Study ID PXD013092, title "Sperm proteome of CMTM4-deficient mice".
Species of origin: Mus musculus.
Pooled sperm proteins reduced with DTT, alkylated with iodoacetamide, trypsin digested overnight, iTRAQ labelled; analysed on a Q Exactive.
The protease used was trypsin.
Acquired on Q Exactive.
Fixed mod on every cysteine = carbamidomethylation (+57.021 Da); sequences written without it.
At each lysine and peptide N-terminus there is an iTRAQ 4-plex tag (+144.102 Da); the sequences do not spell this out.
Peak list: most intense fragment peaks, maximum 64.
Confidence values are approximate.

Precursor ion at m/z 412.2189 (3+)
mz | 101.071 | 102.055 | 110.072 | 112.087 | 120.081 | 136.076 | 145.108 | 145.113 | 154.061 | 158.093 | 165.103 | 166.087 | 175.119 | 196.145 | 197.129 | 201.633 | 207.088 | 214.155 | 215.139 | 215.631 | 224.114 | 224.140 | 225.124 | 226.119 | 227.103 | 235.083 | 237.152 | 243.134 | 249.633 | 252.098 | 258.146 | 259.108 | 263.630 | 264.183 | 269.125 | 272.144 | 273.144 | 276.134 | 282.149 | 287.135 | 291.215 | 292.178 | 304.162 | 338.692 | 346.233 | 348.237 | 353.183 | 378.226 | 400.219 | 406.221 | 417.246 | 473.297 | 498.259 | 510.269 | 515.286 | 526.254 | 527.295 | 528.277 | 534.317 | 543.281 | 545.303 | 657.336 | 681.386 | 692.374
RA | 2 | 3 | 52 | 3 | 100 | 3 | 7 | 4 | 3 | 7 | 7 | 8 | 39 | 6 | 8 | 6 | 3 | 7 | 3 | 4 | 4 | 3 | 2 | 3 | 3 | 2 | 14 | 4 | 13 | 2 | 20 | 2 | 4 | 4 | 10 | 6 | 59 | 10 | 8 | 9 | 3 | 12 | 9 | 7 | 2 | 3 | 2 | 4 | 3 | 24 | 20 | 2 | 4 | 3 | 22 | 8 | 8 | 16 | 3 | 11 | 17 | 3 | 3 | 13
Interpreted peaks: 175.12 is y1; 304.16 is y2; 417.25 is y3; 545.30 is y4; 692.37 is y5; 292.18 is b1; 406.22 is b2; 543.28 is b3; 272.14 is b3++; 158.09 is y1-NH3; 287.14 is y2-NH3; 400.22 is y3-NH3; 527.30 is y4-H2O; 528.28 is y4-NH3; 526.25 is b3-NH3; 263.63 is b3-NH3++; 264.18 is a1; 378.23 is a2; 515.29 is a3; 215.14 is int IE-CO; 225.12 is int IE-H2O; 243.13 is int IE; 276.13 is int FQ; 101.07 is imm(Q); 102.06 is imm(E); 110.07 is imm(H); 112.09 is imm(R-NH3); 120.08 is imm(F); 145.11 is cleaved tag
First choice: FNHFQIER (confidence 0.99)
Mods: only the fixed ones
Elemental formula: C54[13C]3H83N16[15N]O14
Precursor mass error: -2.2 ppm
Measured neutral mass: 1233.635 Da
Specificity: one end was not made by the enzyme
Residues the ladder does not order: none